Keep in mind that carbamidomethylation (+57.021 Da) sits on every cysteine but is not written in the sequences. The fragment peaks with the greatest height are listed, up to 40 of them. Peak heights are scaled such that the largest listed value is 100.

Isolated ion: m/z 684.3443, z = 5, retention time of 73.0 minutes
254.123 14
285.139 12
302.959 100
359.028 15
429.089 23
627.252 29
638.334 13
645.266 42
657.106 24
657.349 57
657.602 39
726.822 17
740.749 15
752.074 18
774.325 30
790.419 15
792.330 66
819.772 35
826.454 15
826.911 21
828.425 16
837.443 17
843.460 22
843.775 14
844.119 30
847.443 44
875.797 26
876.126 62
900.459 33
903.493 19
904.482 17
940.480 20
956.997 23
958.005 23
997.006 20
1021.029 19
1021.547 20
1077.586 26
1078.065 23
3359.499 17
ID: HFTDGSFPAGFVLQLFSHTQLRGPDSKDSPK via the M+1 peak 0.70; or HFTDGSFPAGFVLQ(deam)LFSHTQLRGPDSKDSPK 0.10
The 1 Da shift has two readings: isotope or deamidation.
Protein: Spindlin interactor and repressor of chromatin-binding protein (SPINDOC, Q9BUA3); Protein's organism: Homo sapiens
Assignments for the leading candidate:
b(2)+: 285.139
b(6)-H2O+: 627.252
y(17)+++: 638.334
b(6)+: 645.266
b(7)-H2O+: 774.325
b(7)+: 792.330
y(22)+++: 819.772
y(15)++: 826.911
y(23)+++: 843.460
y(24)+++: 875.797
y(24)+++ M+1: 876.126
y(16)++: 900.459
y(17)++: 956.997
y(18)++: 1021.029
y(19)++: 1077.586

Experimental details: The sample was sourced from Homo sapiens. Affinity purification–mass spectrometry to identify interaction partners of the histone acetyltransferase KAT6A. FLAG-HA-tagged wild-type KAT6A, a winged helix WH1 KQ-AA DNA-binding mutant and a FLAG-HA-GFP control were stably expressed in HEK293 cells and immunoprecipitated, in biological triplicates. Conditions of this sample: strain: HEK293; material: cells; extract: FLAG immunoprecipitation. The digesting enzyme was trypsin. Instrument: Q Exactive HF; fragmentation: HCD.